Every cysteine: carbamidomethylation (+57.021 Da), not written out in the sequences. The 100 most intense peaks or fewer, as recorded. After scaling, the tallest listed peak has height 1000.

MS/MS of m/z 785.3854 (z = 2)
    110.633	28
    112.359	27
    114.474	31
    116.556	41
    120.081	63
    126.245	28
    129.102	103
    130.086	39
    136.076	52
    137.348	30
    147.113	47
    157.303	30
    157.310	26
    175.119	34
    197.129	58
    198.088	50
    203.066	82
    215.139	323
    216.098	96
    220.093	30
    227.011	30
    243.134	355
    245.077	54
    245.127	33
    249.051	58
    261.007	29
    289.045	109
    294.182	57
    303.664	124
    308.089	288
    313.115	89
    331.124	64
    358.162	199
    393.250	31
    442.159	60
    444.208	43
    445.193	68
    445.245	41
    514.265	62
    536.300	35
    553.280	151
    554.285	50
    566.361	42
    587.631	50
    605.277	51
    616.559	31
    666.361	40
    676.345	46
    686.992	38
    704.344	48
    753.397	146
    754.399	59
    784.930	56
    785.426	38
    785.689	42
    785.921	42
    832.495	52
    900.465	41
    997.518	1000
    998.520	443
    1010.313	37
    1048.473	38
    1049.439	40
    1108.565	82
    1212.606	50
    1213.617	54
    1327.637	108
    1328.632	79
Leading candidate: IEDSQPFSLCVFK [99%]
Mods: only the fixed ones; Elemental formula: C71H108N16O22S; Matched intensity: 69%; Bond coverage: 11 of 12; Residues whose order the peaks leave open: I1-E2
Annotated peaks:
997.518 → y8
998.520 → y8 M+1
243.134 → b2
215.139 → a2
358.162 → b3
553.280 → y4
753.397 → y6
1327.637 → y11
129.102 → y1-18
216.098 → int SQ
313.115 → int DSQ-18
203.066 → int DS
1328.632 → y11 M+1
445.193 → b4
331.124 → int DSQ
120.081 → imm. F
754.399 → y6 M+1
294.182 → y2
1213.617 → y10 M+1
245.077 → int ED
605.277 → int PFSLC
1212.606 → y10
554.285 → y4 M+1
198.088 → int SQ-18
704.344 → int PFSLCV
147.113 → y1
900.465 → y7
445.245 → int PFSL
666.361 → y5
130.086 → y1-17
245.127 → int PF
393.250 → y3

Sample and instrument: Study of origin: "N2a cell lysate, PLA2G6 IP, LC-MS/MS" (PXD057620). Sample: Mus musculus. Conditions of this sample: strain: N2a; material: cell lysate; treatment: PLA2G6 antibody pull-down; medium: DMEM with 10% fetal bovine serum; extract: co-immunoprecipitation, in-gel trypsin digest. The proteins were cleaved with trypsin. The peptide ions were fragmented by HCD; the mass spectrometer was Q Exactive.